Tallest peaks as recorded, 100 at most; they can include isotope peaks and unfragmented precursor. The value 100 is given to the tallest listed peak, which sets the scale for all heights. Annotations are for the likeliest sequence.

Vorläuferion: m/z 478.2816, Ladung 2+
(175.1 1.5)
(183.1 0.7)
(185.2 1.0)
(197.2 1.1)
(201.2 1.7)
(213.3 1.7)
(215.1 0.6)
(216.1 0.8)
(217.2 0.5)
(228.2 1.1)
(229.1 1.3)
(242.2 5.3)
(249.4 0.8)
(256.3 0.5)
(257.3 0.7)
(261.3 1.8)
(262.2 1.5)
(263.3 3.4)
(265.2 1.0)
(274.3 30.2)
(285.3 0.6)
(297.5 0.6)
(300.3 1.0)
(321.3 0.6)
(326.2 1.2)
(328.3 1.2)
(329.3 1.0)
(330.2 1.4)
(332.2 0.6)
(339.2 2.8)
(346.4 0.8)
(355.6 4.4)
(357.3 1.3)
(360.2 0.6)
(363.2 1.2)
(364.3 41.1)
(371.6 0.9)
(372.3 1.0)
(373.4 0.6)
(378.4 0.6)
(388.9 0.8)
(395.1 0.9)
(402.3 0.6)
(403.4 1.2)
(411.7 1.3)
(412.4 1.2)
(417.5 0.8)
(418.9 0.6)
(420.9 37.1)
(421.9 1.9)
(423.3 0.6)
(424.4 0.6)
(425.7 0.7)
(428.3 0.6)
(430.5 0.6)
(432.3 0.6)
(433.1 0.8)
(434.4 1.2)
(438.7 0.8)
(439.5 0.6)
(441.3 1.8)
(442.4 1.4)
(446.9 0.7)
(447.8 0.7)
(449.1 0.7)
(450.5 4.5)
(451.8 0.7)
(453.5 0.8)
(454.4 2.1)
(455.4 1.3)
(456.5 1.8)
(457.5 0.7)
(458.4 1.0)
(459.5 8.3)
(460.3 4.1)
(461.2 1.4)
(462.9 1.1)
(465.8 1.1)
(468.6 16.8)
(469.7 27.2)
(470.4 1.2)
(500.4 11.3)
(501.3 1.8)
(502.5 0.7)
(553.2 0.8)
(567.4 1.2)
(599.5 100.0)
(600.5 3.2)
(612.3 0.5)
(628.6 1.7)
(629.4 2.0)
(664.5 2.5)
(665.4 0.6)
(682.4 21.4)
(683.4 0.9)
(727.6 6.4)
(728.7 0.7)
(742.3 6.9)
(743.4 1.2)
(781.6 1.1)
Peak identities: [(274.3, "y2"), (339.2, "b3-H2O"), (364.3, "y6++"), (420.9, "y7++"), (454.4, "b4"), (469.7, "parent-H2O++"), (599.5, "y5"), (600.5, "y5 isotope"), (664.5, "b6-H2O"), (682.4, "b6"), (683.4, "b6 isotope"), (727.6, "y6"), (728.7, "y6 isotope")]
Leading candidate: DLKPVEVR
Match probability: 0.99
Cleavages seen: 5 of 7
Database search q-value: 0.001
Observed mass: 954.549 Da

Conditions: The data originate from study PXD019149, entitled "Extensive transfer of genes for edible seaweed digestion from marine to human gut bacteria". Taxon: Bacteroides thetaiotaomicron. Conditions of this sample: strain: 3731. Protein cleavage by trypsin. Acquired on LTQ Orbitrap Classic. Low-resolution MS/MS; allow 0.5 m/z on fragment masses.